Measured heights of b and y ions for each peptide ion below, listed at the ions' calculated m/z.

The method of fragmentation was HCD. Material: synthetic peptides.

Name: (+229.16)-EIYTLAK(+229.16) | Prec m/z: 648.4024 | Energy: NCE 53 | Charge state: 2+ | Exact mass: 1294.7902
   ProductMz       RA (%)        label
     359.213          100          b_1
     376.276           11          y_1
     447.313            9          y_2
     472.297           26          b_2
     560.397            3          y_3
     635.360           11          b_3
     661.445            1          y_4
     736.408            4          b_4

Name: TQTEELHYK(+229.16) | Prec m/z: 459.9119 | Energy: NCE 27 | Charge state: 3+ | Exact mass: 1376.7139
   ProductMz       RA (%)        label
     230.114           20          b_2
     331.161            1          b_3
     338.703           14        y_3²⁺
     376.276           14          y_1
     395.245           10        y_4²⁺
     459.766           10        y_5²⁺
     524.287           12        y_6²⁺
     539.339           23          y_2
     574.811          100        y_7²⁺
     638.840            4        y_8²⁺
     676.398            8          y_3
     789.482            1          y_4

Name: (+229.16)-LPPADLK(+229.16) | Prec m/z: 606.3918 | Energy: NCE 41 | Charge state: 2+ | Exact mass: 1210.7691
   ProductMz       RA (%)        label
     343.254           86          b_1
     376.276           49          y_1
     386.742           26        y_5²⁺
     435.268           36        y_6²⁺
     440.307            6          b_2
     489.360           92          y_2
     604.387           39          y_3
     608.397            1          b_4
     675.424           35          y_4
     723.424            9          b_5
     772.477           68          y_5
     869.529          100          y_6

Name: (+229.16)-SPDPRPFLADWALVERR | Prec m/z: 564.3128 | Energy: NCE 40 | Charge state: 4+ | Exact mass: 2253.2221
   ProductMz       RA (%)        label
     166.114           18        y_2²⁺
     175.119           25          y_1
     280.169            2        y_4²⁺
     317.202           21          b_1
     331.220            6          y_2
     336.711            3        y_5²⁺
     372.230            2        y_6²⁺
     460.263            3          y_3
     465.269           30        y_7²⁺
     522.783            1        y_8²⁺
     529.282          100          b_3
     558.301            2        y_9²⁺
     559.331            5          y_4
     570.324            2        b_8²⁺
     575.990           32       y_14³⁺
     614.844            3       y_10²⁺
     672.415            5          y_5
     688.378            3       y_11²⁺
     736.904           22       y_12²⁺
     743.452            4          y_6
     929.532            2          y_7
    1026.557            3          b_7
    1139.641            1          b_8

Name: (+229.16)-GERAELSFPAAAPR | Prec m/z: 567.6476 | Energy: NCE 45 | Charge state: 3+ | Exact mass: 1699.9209
   ProductMz       RA (%)        label
     175.119           49          y_1
     272.172           36          y_2
     286.671           25        b_3²⁺
     287.192            6          b_1
     291.672           10        y_6²⁺
     322.190            5        b_4²⁺
     343.209           14          y_3
     386.711           41        b_5²⁺
     414.246           34          y_4
     416.234           20          b_2
     443.253            8        b_6²⁺
     485.283           55          y_5
     486.769           46        b_7²⁺
     560.303           66        b_8²⁺
     565.304           11       y_11²⁺
     572.335            4          b_3
     582.336          100          y_6
     608.830           45        b_9²⁺
     643.372            5          b_4
     644.348           41       b_10²⁺
     679.867            6       b_11²⁺
     729.404           17          y_7
     772.415           20          b_5
     816.436           30          y_8
     885.499            6          b_6
     929.520           18          y_9
     972.531           17          b_7
    1058.563           11         y_10
    1119.600           19          b_8
    1129.600           13         y_11
    1287.689            2         b_10

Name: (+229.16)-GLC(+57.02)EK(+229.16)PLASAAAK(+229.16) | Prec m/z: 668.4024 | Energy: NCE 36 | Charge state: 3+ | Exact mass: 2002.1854
   ProductMz       RA (%)        label
     287.192           17          b_1
     376.276           46          y_1
     400.276           19          b_2
     447.313           39          y_2
     479.300            2        y_8²⁺
     518.350           43          y_3
     523.807          100        b_5²⁺
     560.306           12          b_3
     572.333           17        b_6²⁺
     589.387           33          y_4
     628.875           72        b_7²⁺
     657.929           44        y_9²⁺
     664.394           65        b_8²⁺
     676.419           70          y_5
     689.349           36          b_4
     707.910           43        b_9²⁺
     722.450            8       y_10²⁺
     743.429           36       b_10²⁺
     747.456           48          y_6
     778.947           35       b_11²⁺
     802.466           24       y_11²⁺
     814.466           20       b_12²⁺
     859.008            9       y_12²⁺
     860.540           11          y_7
     957.593           78          y_8
    1046.607           10          b_5
    1556.887            3         b_11

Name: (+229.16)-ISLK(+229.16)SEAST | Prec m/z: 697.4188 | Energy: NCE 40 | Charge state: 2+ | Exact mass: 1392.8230
   ProductMz       RA (%)        label
     120.066            7          y_1
     207.098            5          y_2
     343.254           76          b_1
     430.286           58          b_2
     450.818           24        b_4²⁺
     494.334           22        b_5²⁺
     543.370           31          b_3
     558.855          100        b_6²⁺
     594.374           34        b_7²⁺
     637.890           24        b_8²⁺
     851.467           17          y_6
     964.551            7          y_7
    1051.583           35          y_8

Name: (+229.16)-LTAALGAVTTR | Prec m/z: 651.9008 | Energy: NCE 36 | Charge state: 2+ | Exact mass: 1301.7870
   ProductMz       RA (%)        label
     175.119           75          y_1
     276.167           13          y_2
     343.254          100          b_1
     359.216            1        y_7²⁺
     377.214           10          y_3
     444.302           35          b_2
     476.283            5          y_4
     515.339           26          b_3
     547.320            4          y_5
     586.376           40          b_4
     604.341           21          y_6
     699.460           19          b_5
     717.425           12          y_7
     756.482           24          b_6
     788.462           14          y_8
     827.519           35          b_7
     859.500           18          y_9
     926.587           15          b_8
     960.547           44         y_10
    1027.635            4          b_9

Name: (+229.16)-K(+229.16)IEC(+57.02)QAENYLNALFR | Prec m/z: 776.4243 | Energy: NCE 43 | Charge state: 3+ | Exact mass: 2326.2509
   ProductMz       RA (%)        label
     175.119          100          y_1
     294.218           55        b_1²⁺
     322.187           25          y_2
     350.760           27        b_2²⁺
     415.281           76        b_3²⁺
     435.271           12          y_3
     495.296           52        b_4²⁺
     506.309           24          y_4
     559.326           90        b_5²⁺
     587.428           32          b_1
     594.844           54        b_6²⁺
     620.352           36          y_5
     659.365           65        b_7²⁺
     700.512            7          b_2
     716.387           93        b_8²⁺
     733.436           31          y_6
     797.919           18        b_9²⁺
     829.555           12          b_3
     854.461            3       b_10²⁺
     896.499           20          y_7
     911.482            3       b_11²⁺
     947.001            2       b_12²⁺
     989.585            7          b_4
    1010.542           30          y_8
    1077.077            4       b_14²⁺
    1117.644            7          b_5
    1139.584           19          y_9
    1188.681            3          b_6
    1210.621           19         y_10
    1338.680            4         y_11
    1431.767            3          b_8
    1498.711            6         y_12
    1627.753            2         y_13
    1740.837            2         y_14

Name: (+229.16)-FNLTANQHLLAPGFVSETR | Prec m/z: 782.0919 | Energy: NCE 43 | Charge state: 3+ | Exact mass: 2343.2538
   ProductMz       RA (%)        label
     175.119           51          y_1
     276.167           60          y_2
     377.239           23          b_1
     491.282           66          b_2
     578.309           31        b_8²⁺
     591.310            7          y_5
     604.366           64          b_3
     634.851            6        b_9²⁺
     705.413           78          b_4
     738.378            4          y_6
     776.450           71          b_5
     795.400           14          y_7
     890.493           84          b_6
     892.452          100          y_8
     963.489           46          y_9
    1018.552           92          b_7
    1076.573           53         y_10
    1189.658           28         y_11

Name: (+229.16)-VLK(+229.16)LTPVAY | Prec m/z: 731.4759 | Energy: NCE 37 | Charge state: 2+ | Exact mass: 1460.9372
   ProductMz       RA (%)        label
     182.081            4          y_1
     253.118            4          y_2
     329.239           13          b_1
     442.323            8          b_2
     449.239            8          y_4
     456.836           30        b_4²⁺
     507.360          100        b_5²⁺
     550.287            2          y_5
     555.886            6        b_6²⁺
     605.420           57        b_7²⁺
     640.939           28        b_8²⁺
     799.581           12          b_3
     912.665           12          b_4
    1013.712           15          b_5
    1020.629            2          y_7
    1133.713            5          y_8
    1209.833            1          b_7

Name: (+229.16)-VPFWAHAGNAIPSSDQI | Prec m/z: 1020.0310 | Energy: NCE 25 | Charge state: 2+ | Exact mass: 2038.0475
   ProductMz       RA (%)        label
     260.160            2          y_2
     329.239           18          b_1
     605.322            2        b_9²⁺
     640.841           13       b_10²⁺
     646.304          100          y_6
     697.383           29       b_11²⁺
     745.909            1       b_12²⁺
     759.388            6          y_7
     789.425            3       b_13²⁺
     830.476            7          b_5
     832.941            3       b_14²⁺
     855.915            1       y_16²⁺
     890.454           16       b_15²⁺
     954.484           13       b_16²⁺
     967.535            5          b_6
    1001.490            2         y_10
    1038.572            4          b_7
    1209.586            4         y_12
    1280.674            6         b_10
    1393.758           33         b_11
    1710.823            1         y_16